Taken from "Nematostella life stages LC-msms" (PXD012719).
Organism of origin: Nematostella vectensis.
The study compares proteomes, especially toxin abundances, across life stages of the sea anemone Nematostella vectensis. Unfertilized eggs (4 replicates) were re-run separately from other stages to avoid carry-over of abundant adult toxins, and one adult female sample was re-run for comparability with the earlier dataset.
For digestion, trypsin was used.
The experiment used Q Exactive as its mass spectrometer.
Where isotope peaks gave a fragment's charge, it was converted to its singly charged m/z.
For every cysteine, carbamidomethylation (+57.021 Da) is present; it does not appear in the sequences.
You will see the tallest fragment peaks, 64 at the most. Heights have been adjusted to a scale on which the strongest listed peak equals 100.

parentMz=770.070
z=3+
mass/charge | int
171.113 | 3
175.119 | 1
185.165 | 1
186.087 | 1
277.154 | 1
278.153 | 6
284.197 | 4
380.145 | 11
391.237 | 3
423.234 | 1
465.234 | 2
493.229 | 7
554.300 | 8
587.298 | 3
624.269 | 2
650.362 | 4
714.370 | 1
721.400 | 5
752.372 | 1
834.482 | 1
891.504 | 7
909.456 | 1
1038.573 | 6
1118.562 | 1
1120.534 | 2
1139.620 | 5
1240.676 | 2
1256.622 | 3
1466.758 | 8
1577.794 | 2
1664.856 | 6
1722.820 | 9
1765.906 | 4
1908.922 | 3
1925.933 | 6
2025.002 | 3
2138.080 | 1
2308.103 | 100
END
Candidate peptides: {"AVLVCTPTPLHEQCVLMALR": "90%"}
Formula: C100H170N28O28S3 | Calculated mass: 2307.1902 Da | Intensity explained: 18% | Bond coverage: 8 of 19 | Protein: Inositol 2-dehydrogenase (NEMVEDRAFT_v1g188927, A7SEM3) | Residues whose order the peaks leave open: A1-V2, P7-T8, P9-L10, H11-L19
Fragment annotation:
mz,ion
171.113,b2
175.119,y1
284.197,b3
1256.622,y10
1466.758,y12
1664.856,y14
1765.906,y15
1908.922,y16-NH3
1925.933,y16
2025.002,y17
2138.080,y18